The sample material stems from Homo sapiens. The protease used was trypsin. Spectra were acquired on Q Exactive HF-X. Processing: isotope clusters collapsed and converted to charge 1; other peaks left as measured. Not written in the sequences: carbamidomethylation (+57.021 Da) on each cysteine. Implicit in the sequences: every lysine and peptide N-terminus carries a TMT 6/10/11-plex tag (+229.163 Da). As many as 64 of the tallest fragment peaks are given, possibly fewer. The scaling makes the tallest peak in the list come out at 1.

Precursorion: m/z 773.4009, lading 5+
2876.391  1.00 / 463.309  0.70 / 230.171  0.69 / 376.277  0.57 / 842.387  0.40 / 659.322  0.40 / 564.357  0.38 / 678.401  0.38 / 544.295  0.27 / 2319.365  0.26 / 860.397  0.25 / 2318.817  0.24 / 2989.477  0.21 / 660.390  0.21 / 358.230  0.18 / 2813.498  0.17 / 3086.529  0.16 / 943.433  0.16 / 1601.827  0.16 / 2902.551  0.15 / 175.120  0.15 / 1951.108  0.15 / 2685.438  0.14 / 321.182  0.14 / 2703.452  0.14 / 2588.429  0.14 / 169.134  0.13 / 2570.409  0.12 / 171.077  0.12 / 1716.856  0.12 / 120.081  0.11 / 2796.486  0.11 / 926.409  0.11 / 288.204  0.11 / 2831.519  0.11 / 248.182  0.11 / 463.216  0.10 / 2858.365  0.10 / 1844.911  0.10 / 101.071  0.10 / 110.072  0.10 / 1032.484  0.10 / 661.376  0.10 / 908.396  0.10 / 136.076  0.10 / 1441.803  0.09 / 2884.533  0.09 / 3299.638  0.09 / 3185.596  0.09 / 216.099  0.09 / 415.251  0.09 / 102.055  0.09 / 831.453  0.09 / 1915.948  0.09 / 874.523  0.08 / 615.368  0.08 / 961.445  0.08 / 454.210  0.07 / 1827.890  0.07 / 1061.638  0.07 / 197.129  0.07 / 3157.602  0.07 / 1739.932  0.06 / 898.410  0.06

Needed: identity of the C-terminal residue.
Residue: lysine (K).

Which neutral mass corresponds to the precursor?
3861.968 Da, i.e. (m/z − 1.00728) × 5.

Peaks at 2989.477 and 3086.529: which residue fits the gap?
The residue mass of proline (P) is 97.053, which matches the gap of 97.052.

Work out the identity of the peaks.
2876.391 [b21] | 463.309 [y2] | 230.171 [intact tag] | 376.277 [y1] | 842.387 [b6-H2O] | 659.322 [b4] | 564.357 [y3] | 678.401 [y4] | 544.295 [b3] | 860.397 [b6] | 2989.477 [b22] | 660.390 [y4-H2O] | 358.230 [b1] | 2813.498 [y20-H2O] | 3086.529 [b23] | 943.433 [b7-H2O] | 2902.551 [y21] | 2685.438 [y19-H2O] | 2703.452 [y19] | 2588.429 [y18] | 169.134 [internal-PV-CO] | 2570.409 [y18-H2O] | 2831.519 [y20] | 2858.365 [b21-H2O] | 101.071 [Q immonium] | 1032.484 [b8] | 661.376 [y4-NH3] | 2884.533 [y21-H2O] | 3299.638 [b25] | 3185.596 [b24] | 216.099 [internal-NT] | 415.251 [b2] | 102.055 [E immonium] | 874.523 [y6] | 961.445 [b7] | 197.129 [internal-PV] | 3157.602 [a24]

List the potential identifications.
1) QGEDNSTAQDTEELEKEIREDLPVNTSK (99%)

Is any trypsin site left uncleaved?
2: after K16 and R19.

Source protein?
Protein LYRIC (MTDH, Q86UE4), residues 452 to 479.